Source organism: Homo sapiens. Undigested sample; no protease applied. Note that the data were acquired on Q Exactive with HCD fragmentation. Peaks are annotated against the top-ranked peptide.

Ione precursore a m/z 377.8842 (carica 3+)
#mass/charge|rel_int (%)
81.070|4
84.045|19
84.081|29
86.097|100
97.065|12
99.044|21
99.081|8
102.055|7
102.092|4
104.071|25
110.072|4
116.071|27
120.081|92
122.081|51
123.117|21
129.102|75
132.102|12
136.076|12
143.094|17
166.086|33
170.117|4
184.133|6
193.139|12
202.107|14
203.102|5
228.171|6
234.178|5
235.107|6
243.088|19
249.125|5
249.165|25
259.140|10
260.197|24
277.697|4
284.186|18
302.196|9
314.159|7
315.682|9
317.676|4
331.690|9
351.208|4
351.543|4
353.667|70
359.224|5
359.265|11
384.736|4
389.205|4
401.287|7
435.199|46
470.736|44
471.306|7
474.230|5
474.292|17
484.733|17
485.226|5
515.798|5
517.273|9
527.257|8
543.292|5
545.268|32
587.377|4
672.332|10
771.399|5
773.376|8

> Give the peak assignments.
imm L/I 86.10
b5 545.27
imm K-NH3 84.08
y2 260.20
imm E-H2O 84.05
y4 474.29
y1 132.10
y3 359.27
a5 517.27
b7 773.38
b5-H2O 527.26
imm E 102.06
a2 203.10
y9++ 515.80
b4 474.23
y5 587.38

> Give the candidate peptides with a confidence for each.
TERSALDVKL [99%]

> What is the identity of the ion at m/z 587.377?
m/z 587.377 is assigned as y5, that is, the last 5 residues (LDVKL), charge 1+.

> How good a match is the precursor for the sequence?
Error +1.1 ppm vs. calculated m/z 377.8838.